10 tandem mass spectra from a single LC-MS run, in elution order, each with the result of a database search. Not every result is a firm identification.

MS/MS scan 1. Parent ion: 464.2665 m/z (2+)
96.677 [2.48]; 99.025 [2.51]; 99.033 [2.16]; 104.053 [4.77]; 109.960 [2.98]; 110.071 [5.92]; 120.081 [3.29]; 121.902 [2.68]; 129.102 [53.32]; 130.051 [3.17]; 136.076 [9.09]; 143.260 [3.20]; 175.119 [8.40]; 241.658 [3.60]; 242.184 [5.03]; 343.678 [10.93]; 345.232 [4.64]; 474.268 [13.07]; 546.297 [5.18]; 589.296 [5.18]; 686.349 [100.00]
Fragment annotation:
* 175.119 = y1+
* 474.268 = y4+
* 589.296 = y5+
* 686.349 = y6+
* 343.678 = y6++
* 242.184 = b2+
Candidate peptides: {"LKPDAVER": "confident, 98%"}

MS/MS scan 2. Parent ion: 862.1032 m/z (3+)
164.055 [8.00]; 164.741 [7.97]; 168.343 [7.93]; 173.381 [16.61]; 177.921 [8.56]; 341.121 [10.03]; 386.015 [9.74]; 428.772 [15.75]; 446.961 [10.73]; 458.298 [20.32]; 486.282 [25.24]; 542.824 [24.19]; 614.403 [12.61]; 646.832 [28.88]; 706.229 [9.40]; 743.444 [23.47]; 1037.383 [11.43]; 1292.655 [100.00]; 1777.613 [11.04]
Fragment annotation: no assignments
Candidate peptides: unassigned

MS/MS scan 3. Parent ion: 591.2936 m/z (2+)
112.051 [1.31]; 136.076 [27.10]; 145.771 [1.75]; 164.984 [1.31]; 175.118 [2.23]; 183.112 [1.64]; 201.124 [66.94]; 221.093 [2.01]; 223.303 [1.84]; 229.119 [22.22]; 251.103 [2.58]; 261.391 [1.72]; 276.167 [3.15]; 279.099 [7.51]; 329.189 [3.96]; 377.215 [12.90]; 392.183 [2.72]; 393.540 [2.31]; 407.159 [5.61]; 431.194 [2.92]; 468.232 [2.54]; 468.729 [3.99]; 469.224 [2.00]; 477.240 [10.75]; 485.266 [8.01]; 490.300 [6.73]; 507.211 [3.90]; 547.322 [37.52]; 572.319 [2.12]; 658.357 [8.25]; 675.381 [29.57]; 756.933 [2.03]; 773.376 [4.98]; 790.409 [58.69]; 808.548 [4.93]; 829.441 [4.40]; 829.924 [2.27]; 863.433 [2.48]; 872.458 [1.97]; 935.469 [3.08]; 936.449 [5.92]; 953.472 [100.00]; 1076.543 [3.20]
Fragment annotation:
* 175.118 = y1+
* 276.167 = y2+
* 377.215 = y3+
* 490.300 = y4+
* 547.322 = y5+
* 675.381 = y6+
* 790.409 = y7+
* 953.472 = y8+
* 477.240 = y8++
* 229.119 = b2+
* 392.183 = b3+
* 507.211 = b4+
* 658.357 = y6-NH3+
* 329.189 = y6-H2O++
* 773.376 = y7-NH3+
* 935.469 = y8-H2O+
* 936.449 = y8-NH3+
* 468.232 = y8-H2O++
* 468.729 = y8-NH3++
* 201.124 = a2+
* 251.103 = internal YN[Deamidated]-CO
* 279.099 = internal YN[Deamidated]
* 407.159 = internal YN[Deamidated]Q
* 136.076 = Imm-Y
Candidate peptides: {"DIYN[Deamidated]QGLTTR": "confident, 99%"}

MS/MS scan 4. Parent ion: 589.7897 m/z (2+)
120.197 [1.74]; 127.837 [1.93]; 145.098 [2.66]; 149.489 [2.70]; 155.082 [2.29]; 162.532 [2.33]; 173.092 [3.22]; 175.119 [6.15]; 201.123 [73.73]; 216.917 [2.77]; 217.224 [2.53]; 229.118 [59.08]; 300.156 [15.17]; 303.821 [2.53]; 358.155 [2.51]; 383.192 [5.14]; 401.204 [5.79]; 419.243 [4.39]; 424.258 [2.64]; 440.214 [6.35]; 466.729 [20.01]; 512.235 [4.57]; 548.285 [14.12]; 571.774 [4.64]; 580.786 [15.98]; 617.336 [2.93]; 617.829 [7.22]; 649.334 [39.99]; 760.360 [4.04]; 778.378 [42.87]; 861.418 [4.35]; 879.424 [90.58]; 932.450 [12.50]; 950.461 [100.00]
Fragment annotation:
* 175.119 = y1+
* 419.243 = y3+
* 548.285 = y4+
* 649.334 = y5+
* 778.378 = y6+
* 879.424 = y7+
* 440.214 = y7++
* 950.461 = y8+
* 229.118 = b2+
* 300.156 = b3+
* 401.204 = b4+
* 760.360 = y6-H2O+
* 861.418 = y7-H2O+
* 932.450 = y8-H2O+
* 466.729 = y8-H2O++
* 383.192 = b4-H2O+
* 512.235 = b5-H2O+
* 201.123 = a2+
* 580.786 = prec-H2O++
* 145.098 = internal AT-CO
* 155.082 = internal AT-H2O
* 173.092 = internal AT
Candidate peptides: {"DLATETQ[Deamidated]MLR": "confident, 99%"}

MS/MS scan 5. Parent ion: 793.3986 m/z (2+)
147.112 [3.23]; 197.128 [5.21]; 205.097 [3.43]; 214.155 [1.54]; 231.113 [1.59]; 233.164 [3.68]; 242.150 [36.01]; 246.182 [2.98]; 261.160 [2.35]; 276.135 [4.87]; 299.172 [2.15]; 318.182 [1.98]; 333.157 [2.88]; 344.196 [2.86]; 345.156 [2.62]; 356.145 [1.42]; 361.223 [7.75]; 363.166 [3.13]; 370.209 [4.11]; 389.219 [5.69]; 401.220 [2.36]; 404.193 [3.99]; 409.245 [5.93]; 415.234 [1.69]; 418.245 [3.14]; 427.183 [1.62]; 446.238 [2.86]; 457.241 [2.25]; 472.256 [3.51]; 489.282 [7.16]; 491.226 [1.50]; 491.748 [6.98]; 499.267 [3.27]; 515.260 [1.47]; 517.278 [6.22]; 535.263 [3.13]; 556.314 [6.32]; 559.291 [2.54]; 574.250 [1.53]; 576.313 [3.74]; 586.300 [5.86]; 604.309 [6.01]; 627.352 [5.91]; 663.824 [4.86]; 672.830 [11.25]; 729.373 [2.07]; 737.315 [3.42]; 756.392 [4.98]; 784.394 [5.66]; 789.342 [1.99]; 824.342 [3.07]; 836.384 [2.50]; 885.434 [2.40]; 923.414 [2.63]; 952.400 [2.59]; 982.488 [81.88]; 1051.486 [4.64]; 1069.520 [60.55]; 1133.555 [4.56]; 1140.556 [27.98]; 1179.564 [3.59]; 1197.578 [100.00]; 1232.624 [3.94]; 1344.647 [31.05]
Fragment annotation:
* 147.112 = y1+
* 246.182 = y2+
* 409.245 = y3+
* 556.314 = y4+
* 627.352 = y5+
* 756.392 = y6+
* 885.434 = y7+
* 982.488 = y8+
* 491.748 = y8++
* 1069.520 = y9+
* 535.263 = y9++
* 1140.556 = y10+
* 1197.578 = y11+
* 1344.647 = y12+
* 672.830 = y12++
* 729.373 = y13++
* 242.150 = b3+
* 389.219 = b4+
* 446.238 = b5+
* 517.278 = b6+
* 604.309 = b7+
* 1179.564 = y11-H2O+
* 663.824 = y12-H2O++
* 499.267 = b6-H2O+
* 586.300 = b7-H2O+
* 214.155 = a3+
* 361.223 = a4+
* 418.245 = a5+
* 489.282 = a6+
* 576.313 = a7+
* 784.394 = prec-H2O++
* 205.097 = internal FG
* 233.164 = internal LF-CO
* 261.160 = internal LF
* 276.135 = internal FGA
* 318.182 = internal LFG
* 356.145 = internal PEE
* 363.166 = internal FGAS
* 427.183 = internal PEEA
* 574.250 = internal PEEAF
* 737.315 = internal PEEAFY
Candidate peptides: {"GALFGASPEEAFYVK": "confident, 99%"}

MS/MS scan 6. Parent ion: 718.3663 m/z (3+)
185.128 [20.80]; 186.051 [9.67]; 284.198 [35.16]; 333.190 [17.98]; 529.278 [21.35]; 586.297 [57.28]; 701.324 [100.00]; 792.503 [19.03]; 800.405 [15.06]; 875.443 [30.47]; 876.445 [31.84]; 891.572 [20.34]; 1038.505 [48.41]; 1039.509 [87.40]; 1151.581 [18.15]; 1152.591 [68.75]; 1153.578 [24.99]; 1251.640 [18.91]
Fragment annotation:
* 529.278 = y5+
* 586.297 = y6+
* 701.324 = y7+
* 800.405 = y8+
* 284.198 = b3+
* 792.503 = b8+
* 891.572 = b9+
Candidate peptides: {"LGLPLQVAVMGC[Carbamidomethyl]NVN[Deamidated]GPGEAR": "fairly confident, 90%"}

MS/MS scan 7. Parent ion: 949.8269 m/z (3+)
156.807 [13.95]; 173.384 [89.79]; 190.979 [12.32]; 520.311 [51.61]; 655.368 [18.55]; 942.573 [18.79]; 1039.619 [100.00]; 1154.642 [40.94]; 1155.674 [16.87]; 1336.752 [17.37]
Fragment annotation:
* 942.573 = y10+
* 1039.619 = y11+
* 520.311 = y11++
* 1154.642 = y12+
* 655.368 = b6+
Candidate peptides: {"GLLEELWTYANAM[Oxidation]ALDPPAAVVLTGSK picked at isotope +1": "tentative, 45%", "GLLEELW[Oxidation]TYANAMALDPPAAVVLTGSK picked at isotope +1": "doubtful, 15%"}
These differ only in where the modification sits.

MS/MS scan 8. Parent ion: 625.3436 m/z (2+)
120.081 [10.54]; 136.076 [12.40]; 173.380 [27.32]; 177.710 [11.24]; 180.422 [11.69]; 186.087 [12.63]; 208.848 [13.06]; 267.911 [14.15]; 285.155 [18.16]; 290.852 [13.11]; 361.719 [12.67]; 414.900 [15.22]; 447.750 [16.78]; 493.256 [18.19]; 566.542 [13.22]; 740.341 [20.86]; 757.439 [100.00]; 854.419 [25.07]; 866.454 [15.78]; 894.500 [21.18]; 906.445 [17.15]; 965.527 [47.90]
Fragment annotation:
* 757.439 = y6+
* 894.500 = y7+
* 447.750 = y7++
* 965.527 = y8+
* 186.087 = b2+
* 285.155 = b3+
* 493.256 = b5+
Candidate peptides: {"NAVAHPSIVWR": "fairly confident, 85%"}

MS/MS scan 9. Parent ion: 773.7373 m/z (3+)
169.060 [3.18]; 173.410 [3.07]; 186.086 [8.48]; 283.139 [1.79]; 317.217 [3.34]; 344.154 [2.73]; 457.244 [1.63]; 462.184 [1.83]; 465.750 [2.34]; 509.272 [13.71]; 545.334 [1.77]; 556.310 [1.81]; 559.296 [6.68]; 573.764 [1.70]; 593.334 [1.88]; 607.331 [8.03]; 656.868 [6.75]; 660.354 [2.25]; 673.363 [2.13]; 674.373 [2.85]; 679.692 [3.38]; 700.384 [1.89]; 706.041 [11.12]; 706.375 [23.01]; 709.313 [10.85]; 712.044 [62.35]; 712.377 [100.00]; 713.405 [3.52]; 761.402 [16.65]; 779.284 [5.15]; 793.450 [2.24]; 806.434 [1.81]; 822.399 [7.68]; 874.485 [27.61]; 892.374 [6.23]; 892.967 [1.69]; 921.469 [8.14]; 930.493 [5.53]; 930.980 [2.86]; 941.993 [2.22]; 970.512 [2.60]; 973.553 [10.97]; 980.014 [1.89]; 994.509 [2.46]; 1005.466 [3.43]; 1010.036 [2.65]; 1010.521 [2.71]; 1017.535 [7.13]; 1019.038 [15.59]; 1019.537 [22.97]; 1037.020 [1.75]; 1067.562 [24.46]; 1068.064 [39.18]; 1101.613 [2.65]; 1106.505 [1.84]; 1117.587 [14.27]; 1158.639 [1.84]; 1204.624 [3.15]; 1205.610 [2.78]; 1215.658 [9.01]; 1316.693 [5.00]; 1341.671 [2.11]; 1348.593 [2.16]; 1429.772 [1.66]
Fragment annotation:
* 709.313 = y6+
* 822.399 = y7+
* 921.469 = y8+
* 1117.587 = y10+
* 559.296 = y10++
* 1204.624 = y11+
* 1341.671 = y12+
* 941.993 = y17++
* 970.512 = y18++
* 1019.038 = y19++
* 679.692 = y19+++
* 1067.562 = y20++
* 712.044 = y20+++
* 186.086 = b2+
* 283.139 = b3+
* 1010.036 = y19-H2O++
* 1010.521 = y19-NH3++
* 169.060 = b2-NH3+
* 712.377 = y20+++ 13C
* 1019.537 = y19++ 13C
* 1068.064 = y20++ 13C
Candidate peptides: {"ANPPGVEILSHSPVVIGFDNQ[Deamidated]K": "tentative, 60%", "ANPPGVEILSHSPVVIGFDN[Deamidated]QK": "doubtful, 25%"}
These differ only in where the modification sits.

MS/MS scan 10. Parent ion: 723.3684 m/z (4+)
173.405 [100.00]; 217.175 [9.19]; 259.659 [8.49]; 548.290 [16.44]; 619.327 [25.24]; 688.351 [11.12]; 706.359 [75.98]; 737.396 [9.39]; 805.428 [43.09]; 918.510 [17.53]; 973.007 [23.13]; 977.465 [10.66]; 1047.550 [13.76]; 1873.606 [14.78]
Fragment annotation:
* 548.290 = y4+
* 619.327 = y5+
* 706.359 = y6+
* 805.428 = y7+
* 918.510 = y8+
* 1047.550 = y9+
* 973.007 = y17++
* 688.351 = y6-H2O+
Candidate peptides: {"GATTVEADTVEAIDKNVQELVSAMLER picked at isotope +1": "fairly confident, 90%"}

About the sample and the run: The sample was obtained from Ferrimicrobium acidiphilum DSM 19497. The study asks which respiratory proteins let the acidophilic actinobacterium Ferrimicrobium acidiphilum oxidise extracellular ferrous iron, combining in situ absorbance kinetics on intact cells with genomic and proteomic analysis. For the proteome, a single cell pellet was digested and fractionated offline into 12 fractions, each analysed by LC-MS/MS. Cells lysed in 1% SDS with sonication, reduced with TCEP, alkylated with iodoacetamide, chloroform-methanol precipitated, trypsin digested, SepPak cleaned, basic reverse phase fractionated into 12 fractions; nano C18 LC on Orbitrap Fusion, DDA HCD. Experimental condition: strain: DSM 19497; material: cells. Proteolytic enzyme: trypsin. Mass spectrometer: Orbitrap Fusion. Fragmentation method: HCD.